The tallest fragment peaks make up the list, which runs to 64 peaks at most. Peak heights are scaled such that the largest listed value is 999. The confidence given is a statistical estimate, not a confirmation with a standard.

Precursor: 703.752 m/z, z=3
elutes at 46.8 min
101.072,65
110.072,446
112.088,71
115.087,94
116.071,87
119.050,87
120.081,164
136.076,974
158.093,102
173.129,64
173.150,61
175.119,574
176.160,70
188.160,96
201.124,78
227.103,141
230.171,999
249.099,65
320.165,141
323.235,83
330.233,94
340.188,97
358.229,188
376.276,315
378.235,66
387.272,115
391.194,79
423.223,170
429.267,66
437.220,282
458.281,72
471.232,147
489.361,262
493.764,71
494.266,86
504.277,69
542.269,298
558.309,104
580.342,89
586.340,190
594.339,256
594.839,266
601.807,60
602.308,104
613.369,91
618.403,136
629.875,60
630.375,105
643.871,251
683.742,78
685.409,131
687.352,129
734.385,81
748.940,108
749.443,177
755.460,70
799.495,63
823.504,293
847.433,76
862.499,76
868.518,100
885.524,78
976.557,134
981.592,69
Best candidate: (+229.16)-QAEEE(+14.02)K(+229.16)VPLPELVR (fairly confident)
Mods: a TMT 6/10/11-plex tag on the N-terminus, methylation on E5 and a TMT 6/10/11-plex tag on K6; Elemental formula: C89[13C]8H163N21[15N]2O28; Theoretical neutral mass: 2108.2247 Da; Matched intensity: 39%; Cleavages seen: 9 of 13; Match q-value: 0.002; Measured neutral mass: 2108.234 Da
Peak labels: [(230.171, "cleaved tag"), (175.119, "y1"), (823.504, "y7"), (594.839, "b6²⁺ iso1"), (594.339, "b6²⁺"), (643.871, "b7²⁺"), (358.229, "b1"), (749.443, "b9²⁺ iso1"), (687.352, "b4"), (387.272, "y3"), (748.940, "b9²⁺"), (558.309, "b3"), (158.093, "y1-NH3"), (340.188, "internal-LPE"), (330.233, "a1"), (613.369, "y5"), (112.088, "imm R-NH3"), (429.267, "b2"), (101.072, "imm Q")]

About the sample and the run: The sample derives from Mus musculus. Experimental condition: strain: C57BL/6 background; material: tibialis anterior muscle; health: mixed: healthy and Duchenne muscular dystrophy models; time: 16 weeks of age; multiplexed genotypes: wild type, mdx, mdx52 (3 mice each); fraction: IEF fraction 64. Cleaved with trypsin. Fragment spectra were generated by HCD and measured on Q Exactive.